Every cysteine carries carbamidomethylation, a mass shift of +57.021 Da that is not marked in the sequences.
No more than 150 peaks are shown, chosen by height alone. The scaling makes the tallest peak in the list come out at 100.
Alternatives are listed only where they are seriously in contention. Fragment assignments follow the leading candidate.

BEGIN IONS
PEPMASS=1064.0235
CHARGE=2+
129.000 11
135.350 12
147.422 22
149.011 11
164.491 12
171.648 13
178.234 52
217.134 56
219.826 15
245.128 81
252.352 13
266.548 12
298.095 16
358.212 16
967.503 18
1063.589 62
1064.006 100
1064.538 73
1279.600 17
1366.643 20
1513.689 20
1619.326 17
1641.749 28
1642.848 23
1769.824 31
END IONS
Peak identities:
a2: 217.134
b2: 245.128
b3: 358.212
y10: 1279.600
y11: 1366.643
y12: 1513.689
y14: 1641.749
y15: 1769.824
Proposed peptide: PFIQGAFSYEREPISEEK
P(correct): 90%
Other possibilities: nothing close
Modified residues: none; Mass error: +0.2 ppm; Source protein: Protein 4.1 homolog isoform X1 (LOC113494423, A0A7E5VJS5); Position in protein: 542-559; Taxon: Trichoplusia ni; Precursor neutral mass: 2126.032 Da; Order not shown by the fragments: P1-F2, G5-A6, Y9-K18

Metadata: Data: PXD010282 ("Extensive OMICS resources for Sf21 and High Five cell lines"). Species in the dataset: Spodoptera frugiperda and Trichoplusia ni. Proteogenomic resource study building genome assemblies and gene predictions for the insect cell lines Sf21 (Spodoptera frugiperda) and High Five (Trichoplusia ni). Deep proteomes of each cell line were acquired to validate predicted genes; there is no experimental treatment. Recorded for this sample: strain: High Five; material: cells; extract: tryptic peptides, high pH reversed-phase prefractionated; method: MaxQuant Andromeda peak list, HCD FTMS. The proteins were cleaved with trypsin. Note that fragments of known charge are reported as if singly charged.